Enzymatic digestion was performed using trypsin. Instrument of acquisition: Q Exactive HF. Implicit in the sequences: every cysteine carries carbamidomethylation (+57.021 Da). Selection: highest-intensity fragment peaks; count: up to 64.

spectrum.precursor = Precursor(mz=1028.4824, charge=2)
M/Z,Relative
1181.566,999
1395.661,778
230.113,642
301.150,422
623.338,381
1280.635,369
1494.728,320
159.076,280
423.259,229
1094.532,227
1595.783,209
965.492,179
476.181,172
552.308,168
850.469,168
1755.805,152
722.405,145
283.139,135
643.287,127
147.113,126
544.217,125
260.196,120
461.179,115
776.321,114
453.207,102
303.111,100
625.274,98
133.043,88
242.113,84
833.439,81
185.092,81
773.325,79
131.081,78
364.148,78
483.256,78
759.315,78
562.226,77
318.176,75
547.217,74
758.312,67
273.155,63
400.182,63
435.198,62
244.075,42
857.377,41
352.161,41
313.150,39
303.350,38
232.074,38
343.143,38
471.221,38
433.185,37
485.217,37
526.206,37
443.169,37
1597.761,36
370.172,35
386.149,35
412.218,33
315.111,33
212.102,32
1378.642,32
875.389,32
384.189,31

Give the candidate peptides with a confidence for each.
SAAACTVDVSEDQVAEYLK
ID confidence: 99%

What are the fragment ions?
y1 = 147.113, y2 = 260.196, y3 = 423.259, y4 = 552.308, y5 = 623.338, y6 = 722.405, y7 = 850.469, y8 = 965.492, y9 = 1094.532, y10 = 1181.566, y11 = 1280.635, y12 = 1395.661, y13 = 1494.728, y14 = 1595.783, y15 = 1755.805, b2 = 159.076, b3 = 230.113, b4 = 301.150, b5 = 461.179, b6 = 562.226, b8 = 776.321, b9 = 875.389, y7-17 = 833.439, y12-17 = 1378.642, b3-18 = 212.102, b4-18 = 283.139, b5-18 = 443.169, b6-18 = 544.217, b7-18 = 643.287, b8-18 = 758.312, b9-18 = 857.377, a2 = 131.081, a4 = 273.155, a5 = 433.185, AC internal = 232.074, AAC internal = 303.111, AEY internal = 364.148, CTVD internal = 476.181, imm C(cam) = 133.043

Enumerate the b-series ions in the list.
b2, b3, b4, b5, b6, b8 and b9.